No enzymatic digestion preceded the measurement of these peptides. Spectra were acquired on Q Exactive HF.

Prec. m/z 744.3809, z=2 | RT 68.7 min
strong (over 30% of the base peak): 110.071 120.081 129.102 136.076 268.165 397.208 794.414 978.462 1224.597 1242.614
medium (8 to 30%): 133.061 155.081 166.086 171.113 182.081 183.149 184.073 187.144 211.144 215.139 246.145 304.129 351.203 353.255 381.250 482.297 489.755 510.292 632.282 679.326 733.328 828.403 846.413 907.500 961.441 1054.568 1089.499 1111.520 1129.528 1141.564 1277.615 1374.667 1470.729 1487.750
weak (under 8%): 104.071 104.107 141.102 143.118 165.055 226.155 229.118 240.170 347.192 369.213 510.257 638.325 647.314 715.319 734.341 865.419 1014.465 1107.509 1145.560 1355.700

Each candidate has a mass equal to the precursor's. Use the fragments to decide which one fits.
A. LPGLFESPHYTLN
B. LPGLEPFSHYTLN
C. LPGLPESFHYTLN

Option B, LPGLEPFSHYTLN. Count of matched b and y ions: 15 for A, 18 for B and 15 for C.

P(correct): 0.99
Annotation:
m/z 110.071: Imm-H
m/z 120.081: Imm-F
m/z 133.061: y1+
m/z 136.076: Imm-Y
m/z 143.118: int(GL-CO)
m/z 155.081: int(PG)
m/z 171.113: int(GL)
m/z 183.149: a2+
m/z 187.144: int(TL-CO)
m/z 211.144: b2+
m/z 215.139: int(TL)
m/z 229.118: y2-NH3+
m/z 240.170: a3+
m/z 246.145: y2+
m/z 268.165: b3+
m/z 347.192: y3+
m/z 353.255: a4+
m/z 381.250: b4+
m/z 397.208: int(PGLE)
m/z 482.297: a5+
m/z 489.755: b9++
m/z 510.257: y4+
m/z 510.292: b5+
m/z 632.282: int(PFSHY)
m/z 647.314: y5+
m/z 679.326: y12-NH3++
m/z 733.328: int(PFSHYT)
m/z 734.341: y6+
m/z 961.441: y8-NH3+
m/z 978.462: y8+
m/z 1089.499: y9-H2O+
m/z 1107.509: y9+
m/z 1141.564: b10+
m/z 1224.597: b11-H2O+
m/z 1242.614: b11+
m/z 1277.615: y11+
m/z 1355.700: b12+
m/z 1374.667: y12+
m/z 1487.750: parent+